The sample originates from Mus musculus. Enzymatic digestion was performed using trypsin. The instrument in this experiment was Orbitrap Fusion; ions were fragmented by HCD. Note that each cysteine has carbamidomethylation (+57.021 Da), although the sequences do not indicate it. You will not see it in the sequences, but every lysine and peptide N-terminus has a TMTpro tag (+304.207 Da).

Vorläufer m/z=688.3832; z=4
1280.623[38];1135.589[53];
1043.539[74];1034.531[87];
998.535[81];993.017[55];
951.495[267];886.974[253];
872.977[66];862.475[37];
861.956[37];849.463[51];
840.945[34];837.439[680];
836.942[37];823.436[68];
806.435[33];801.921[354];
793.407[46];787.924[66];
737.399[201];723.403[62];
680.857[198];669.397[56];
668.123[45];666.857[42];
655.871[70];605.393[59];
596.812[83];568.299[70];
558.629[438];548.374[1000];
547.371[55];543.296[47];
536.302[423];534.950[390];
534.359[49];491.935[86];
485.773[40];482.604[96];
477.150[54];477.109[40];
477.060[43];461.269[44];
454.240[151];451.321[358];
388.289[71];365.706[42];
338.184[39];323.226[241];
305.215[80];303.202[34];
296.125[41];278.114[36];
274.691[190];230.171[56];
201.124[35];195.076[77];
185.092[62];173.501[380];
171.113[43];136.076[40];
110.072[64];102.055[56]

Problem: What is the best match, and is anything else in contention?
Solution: NASVNAHHGPALEAVETTVPK
ID confidence: 0.99
Not ruled out: none

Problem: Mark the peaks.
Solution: 451.321 is y1 +K | 548.374 is y2 +P | 274.691 is y2^2 | 998.535 is b7 | 1135.589 is b8 +H | 568.299 is b8^2 | 596.812 is b9^2 +G | 680.857 is b11^2 +PA | 454.240 is b11^3 | 737.399 is b12^2 +L | 491.935 is b12^3 | 801.921 is b13^2 +E | 534.950 is b13^3 | 837.439 is b14^2 +A | 558.629 is b14^3 | 886.974 is b15^2 +V | 951.495 is b16^2 +E | 793.407 is b13-17^2 | 993.017 is b17-18^2 | 1043.539 is b18-18^2 | 171.113 is int. AV | 201.124 is int. TV | 102.055 is imm(E) | 110.072 is imm(H) | 305.215 is whole tag